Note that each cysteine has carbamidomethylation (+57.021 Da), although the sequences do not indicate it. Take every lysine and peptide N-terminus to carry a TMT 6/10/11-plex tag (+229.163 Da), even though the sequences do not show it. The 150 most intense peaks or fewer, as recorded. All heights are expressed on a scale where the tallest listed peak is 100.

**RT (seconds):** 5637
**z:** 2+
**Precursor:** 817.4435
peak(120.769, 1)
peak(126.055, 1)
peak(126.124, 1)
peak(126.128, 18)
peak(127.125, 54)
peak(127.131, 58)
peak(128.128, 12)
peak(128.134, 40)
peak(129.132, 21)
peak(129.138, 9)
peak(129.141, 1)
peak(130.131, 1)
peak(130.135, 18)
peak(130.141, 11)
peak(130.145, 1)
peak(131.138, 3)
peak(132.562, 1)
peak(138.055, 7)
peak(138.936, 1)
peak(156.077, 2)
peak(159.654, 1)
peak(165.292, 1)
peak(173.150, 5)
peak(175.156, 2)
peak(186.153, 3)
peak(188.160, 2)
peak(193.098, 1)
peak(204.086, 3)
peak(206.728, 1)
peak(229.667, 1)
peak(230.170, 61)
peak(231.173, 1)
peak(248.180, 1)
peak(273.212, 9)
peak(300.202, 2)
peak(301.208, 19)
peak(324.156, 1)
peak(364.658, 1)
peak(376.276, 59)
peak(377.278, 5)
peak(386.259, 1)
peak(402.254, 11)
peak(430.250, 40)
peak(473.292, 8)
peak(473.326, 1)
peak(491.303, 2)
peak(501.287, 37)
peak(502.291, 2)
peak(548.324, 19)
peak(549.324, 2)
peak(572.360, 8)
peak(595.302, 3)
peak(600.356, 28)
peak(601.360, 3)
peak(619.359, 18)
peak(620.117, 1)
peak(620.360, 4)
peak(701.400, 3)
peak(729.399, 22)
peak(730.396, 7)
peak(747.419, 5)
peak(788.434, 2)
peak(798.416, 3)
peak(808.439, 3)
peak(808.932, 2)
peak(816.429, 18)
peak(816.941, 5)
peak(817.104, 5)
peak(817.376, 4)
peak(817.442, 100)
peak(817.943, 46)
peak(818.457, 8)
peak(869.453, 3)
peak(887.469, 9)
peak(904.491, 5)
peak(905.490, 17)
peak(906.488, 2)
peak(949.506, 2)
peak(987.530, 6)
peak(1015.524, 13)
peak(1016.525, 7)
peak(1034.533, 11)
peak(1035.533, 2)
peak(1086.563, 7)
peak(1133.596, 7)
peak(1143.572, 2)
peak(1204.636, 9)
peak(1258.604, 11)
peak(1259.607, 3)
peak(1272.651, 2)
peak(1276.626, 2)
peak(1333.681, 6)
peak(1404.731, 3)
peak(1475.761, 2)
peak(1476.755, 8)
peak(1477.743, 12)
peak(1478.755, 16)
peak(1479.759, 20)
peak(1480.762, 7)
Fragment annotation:
- 817.442: precursor 2+
- 230.170: intact tag
- 376.276: y1
- 127.131: tag reporter
- 127.125: tag reporter
- 817.943: precursor 2+ isotope
- 128.134: tag reporter
- 430.250: b2
- 501.287: b3
- 600.356: b4
- 729.399: b5
- 129.132: tag reporter
- 548.324: y3
- 301.208: b1
- 126.128: tag reporter
- 619.359: y4
- 130.135: tag reporter
- 905.490: y7
- 1015.524: b8
- 128.128: tag reporter
- 1258.604: b11
- 1034.533: y8
- 402.254: a2
- 130.141: tag reporter
- 273.212: a1
- 887.469: b7
- 129.138: tag reporter
- 1204.636: y10
- 473.292: a3
- 572.360: a4
- 1016.525: b8 isotope
- 1086.563: b9
- 730.396: b5 isotope
- 1133.596: y9
- 987.530: a8
- 1333.681: y11
- 377.278: y1 isotope
- 747.419: y5
- 620.360: y4 isotope
- 869.453: b7-H2O
- 701.400: a5
- 1259.607: b11 isotope
- 601.360: b4 isotope
- 131.138: tag reporter
- 808.439: precursor-H2O 2+
- 798.416: b6-H2O
- 491.303: y2
- 906.488: y7 isotope
- 1035.533: y8 isotope
- 549.324: y3 isotope
- 502.291: b3 isotope
- 130.145: tag reporter
- 126.124: tag reporter
- 130.131: tag reporter
- 231.173: intact tag isotope
- 129.141: tag reporter
Likeliest peptide: AEAVESAQAGDK (confidence 0.99)
Modified residues: only the fixed ones
Error: -0.0 ppm
Share of listed intensity explained: 84%
Bond coverage: 10 of 11
From protein: DNA replication licensing factor MCM6 (MCM6, Q14566)
Position in protein: 230-241
Order taken from the database: S6-A7

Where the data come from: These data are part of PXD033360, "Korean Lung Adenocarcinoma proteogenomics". The sample comes from Homo sapiens. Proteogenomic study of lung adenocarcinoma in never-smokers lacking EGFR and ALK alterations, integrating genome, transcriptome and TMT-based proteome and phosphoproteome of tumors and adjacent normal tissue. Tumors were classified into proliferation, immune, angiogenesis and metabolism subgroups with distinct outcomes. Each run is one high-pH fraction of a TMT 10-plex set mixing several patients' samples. The sample: material: lung tissue; clinical group: never-smoker lung adenocarcinoma without EGFR or ALK alteration; extract: tryptic peptides, high-pH reversed-phase fraction, global proteome; fraction: 10. The digestion used trypsin. Precursors were fragmented using HCD; instrument: Q Exactive.